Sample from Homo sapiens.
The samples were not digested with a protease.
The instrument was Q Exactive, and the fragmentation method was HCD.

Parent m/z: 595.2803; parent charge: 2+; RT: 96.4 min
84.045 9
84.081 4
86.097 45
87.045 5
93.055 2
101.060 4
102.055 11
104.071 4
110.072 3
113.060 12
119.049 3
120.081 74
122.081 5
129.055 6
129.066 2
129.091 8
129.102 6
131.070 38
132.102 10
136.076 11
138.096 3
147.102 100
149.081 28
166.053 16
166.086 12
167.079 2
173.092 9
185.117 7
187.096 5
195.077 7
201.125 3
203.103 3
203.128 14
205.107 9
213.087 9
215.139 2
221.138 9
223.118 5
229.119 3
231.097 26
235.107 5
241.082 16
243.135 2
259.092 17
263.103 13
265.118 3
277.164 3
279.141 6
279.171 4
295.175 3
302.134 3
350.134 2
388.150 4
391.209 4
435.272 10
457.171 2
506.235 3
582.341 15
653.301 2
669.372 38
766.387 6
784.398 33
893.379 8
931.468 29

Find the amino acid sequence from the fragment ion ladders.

The precursor at m/z 595.2803, charge 2+, has a neutral mass of 1188.546 Da.

y series, reading in from the C-terminus, initial value water plus a proton (19.018):
y1 166.086: +147.068 = F
y2 279.171: +113.085 = L/I
y3 435.272: +156.101 = R
y4 582.341: +147.069 = F
y5 669.372: +87.031 = S
y6 784.398: +115.026 = D
y7 931.468: +147.070 = F
Going from the last y ion to the whole peptide (MH+): 258.09 = tentatively E + E

Result: [258.09]FDSFRLF, incomplete where a mass is shown. L is written for L/I.

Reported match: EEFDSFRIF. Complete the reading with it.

- EE: calculated 258.085, observed 258.09
Whole peptide: calculated 1188.545 Da, measured 1188.546.

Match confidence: very strong
Peak annotations:
  84.045 E-H2O immonium
  86.097 L/I immonium
  102.055 a1
  120.081 F immonium
  166.086 y1
  231.097 a2
  235.107 int(SF)
  241.082 b2-H2O
  259.092 b2
  263.103 int(FD)
  279.171 y2
  350.134 int(FDS)
  388.150 b3-H2O
  391.209 int(SFR)
  435.272 y3
  506.235 int(DSFR)
  582.341 y4
  669.372 y5
  766.387 y6-H2O
  784.398 y6
  893.379 b7-H2O
  931.468 y7